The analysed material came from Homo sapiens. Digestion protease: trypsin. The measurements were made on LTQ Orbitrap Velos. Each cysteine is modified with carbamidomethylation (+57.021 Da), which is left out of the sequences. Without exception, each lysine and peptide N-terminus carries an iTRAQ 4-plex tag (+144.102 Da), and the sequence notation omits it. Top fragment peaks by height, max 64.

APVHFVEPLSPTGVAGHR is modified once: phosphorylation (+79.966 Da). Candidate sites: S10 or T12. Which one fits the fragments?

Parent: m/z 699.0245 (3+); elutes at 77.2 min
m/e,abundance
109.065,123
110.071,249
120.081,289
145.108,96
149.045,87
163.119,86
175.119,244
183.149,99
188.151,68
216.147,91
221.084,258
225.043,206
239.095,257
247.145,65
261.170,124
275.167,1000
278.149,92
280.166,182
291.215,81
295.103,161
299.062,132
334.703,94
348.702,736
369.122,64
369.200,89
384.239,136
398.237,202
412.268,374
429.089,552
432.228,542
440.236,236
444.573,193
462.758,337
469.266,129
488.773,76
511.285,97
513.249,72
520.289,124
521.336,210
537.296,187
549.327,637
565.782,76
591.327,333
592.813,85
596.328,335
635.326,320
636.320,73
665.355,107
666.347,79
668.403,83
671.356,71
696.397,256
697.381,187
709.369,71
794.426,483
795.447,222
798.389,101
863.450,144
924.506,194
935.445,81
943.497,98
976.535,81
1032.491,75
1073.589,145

Agreement with y7 at 697.381 and y8 at 794.426 is found for S10 but not for T12. The residue carrying it is S10: APVHFVEPLS[Phospho]PTGVAGHR.

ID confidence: firm
Marked peaks:
* 175.119 = y1
* 369.200 = y3
* 440.236 = y4
* 596.328 = y6
* 697.381 = y7
* 794.426 = y8
* 216.147 = b1
* 412.268 = b3
* 549.327 = b4
* 275.167 = b4++
* 696.397 = b5
* 348.702 = b5++
* 398.237 = b6++
* 924.506 = b7
* 462.758 = b7++
* 511.285 = b8++
* 863.450 = y9-H3PO4
* 432.228 = y9-H3PO4++
* 976.535 = y10-H3PO4
* 488.773 = y10-H3PO4++
* 1073.589 = y11-H3PO4
* 537.296 = y11-H3PO4++
* 188.151 = a1
* 521.336 = a4
* 668.403 = a5
* 247.145 = int. FV
* 513.249 = int. HFVE
* 709.369 = int. PVHFVE
* 110.071 = immonium H
* 120.081 = immonium F
* 145.108 = intact tag